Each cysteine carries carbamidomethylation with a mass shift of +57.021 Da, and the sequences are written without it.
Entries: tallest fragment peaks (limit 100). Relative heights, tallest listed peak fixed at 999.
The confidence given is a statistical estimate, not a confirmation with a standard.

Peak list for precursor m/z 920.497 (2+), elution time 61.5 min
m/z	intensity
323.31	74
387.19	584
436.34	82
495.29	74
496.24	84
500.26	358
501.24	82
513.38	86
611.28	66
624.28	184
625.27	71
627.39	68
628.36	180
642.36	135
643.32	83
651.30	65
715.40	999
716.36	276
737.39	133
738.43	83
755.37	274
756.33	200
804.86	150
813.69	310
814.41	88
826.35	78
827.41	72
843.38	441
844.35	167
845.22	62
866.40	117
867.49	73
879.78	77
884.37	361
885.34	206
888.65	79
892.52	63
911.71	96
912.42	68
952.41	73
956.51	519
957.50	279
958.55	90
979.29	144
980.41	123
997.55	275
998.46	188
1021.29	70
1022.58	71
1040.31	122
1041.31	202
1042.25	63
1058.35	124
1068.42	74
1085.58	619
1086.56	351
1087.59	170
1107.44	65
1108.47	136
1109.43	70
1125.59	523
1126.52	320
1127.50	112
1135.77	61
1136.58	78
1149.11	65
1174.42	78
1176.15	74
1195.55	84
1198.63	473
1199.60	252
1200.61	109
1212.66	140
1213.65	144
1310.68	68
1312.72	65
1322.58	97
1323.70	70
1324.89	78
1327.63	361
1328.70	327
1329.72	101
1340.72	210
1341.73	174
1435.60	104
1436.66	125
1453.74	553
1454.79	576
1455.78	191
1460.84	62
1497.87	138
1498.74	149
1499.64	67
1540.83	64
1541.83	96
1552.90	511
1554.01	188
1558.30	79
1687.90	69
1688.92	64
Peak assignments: 387.19 (y3+ +SM(+15.99)K(+6.02)) | 500.26 (y4+ +L) | 628.36 (y5+ +Q) | 715.40 (y6+ +S) | 843.38 (y7+ +Q) | 956.51 (y8+ +L) | 1085.58 (y9+ +E) | 1198.63 (y10+ +I) | 1327.63 (y11+ +E) | 1497.87 (y13+ +GL) | 813.69 (y14++ +Q) | 513.38 (b5+) | 642.36 (b6+ +E) | 755.37 (b7+ +I) | 884.37 (b8+ +E) | 997.55 (b9+ +L) | 1125.59 (b10+ +Q) | 1212.66 (b11+ +S) | 1340.72 (b12+ +Q) | 1453.74 (b13+ +L) | 1540.83 (b14+ +S) | 1687.90 (b15+ +M(+15.99)) | 611.28 (y5-NH3+) | 826.35 (y7-NH3+) | 1068.42 (y9-NH3+) | 1310.68 (y11-NH3+) | 495.29 (b5-H2O+) | 496.24 (b5-NH3+) | 624.28 (b6-H2O+) | 737.39 (b7-H2O+) | 866.40 (b8-H2O+) | 1108.47 (b10-NH3+) | 1195.55 (b11-NH3+) | 1322.58 (b12-H2O+) | 1436.66 (b13-NH3+) | 1312.72 (a12+) | 911.71 (precursor-H2O++) | 501.24 (y4+ 13C) | 716.36 (y6+ 13C) | 844.35 (y7+ 13C) | 885.34 (b8+ 13C) | 957.50 (y8+ 13C) | 998.46 (b9+ 13C) | 1086.56 (y9+ 13C) | 1109.43 (b10-NH3+ 13C) | 1126.52 (b10+ 13C) | 1199.60 (y10+ 13C) | 1328.70 (y11+ 13C) | 1341.73 (b12+ 13C) | 1454.79 (b13+ 13C) | 1498.74 (y13+ 13C) | 1688.92 (b15+ 13C)
Suggested sequence: TLQGLEIELQSQLSM(+15.99)K(+6.02) (80%); else TIQGLEIELQSQLSM(+15.99)K(+6.02) (15%)
Neutral mass: 1838.979 Da

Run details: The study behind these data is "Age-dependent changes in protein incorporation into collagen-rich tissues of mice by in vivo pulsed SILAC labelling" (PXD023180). The specimen is from Mus musculus. Male mice were fed a heavy-lysine SILAC diet for 3-week pulses at different ages (weaning to 7 weeks, with or without a 3-week light chase; 12–15 weeks; 42–45 weeks). The study measured new protein incorporation into cartilage, bone, skin and plasma to follow proteome turnover during skeletal growth and ageing. Experimental condition: treatment: pulsed SILAC heavy lysine diet. The protein sample was treated with trypsin for digestion. Ions fragmented via CID. Low-resolution MS/MS; allow 0.5 m/z on fragment masses.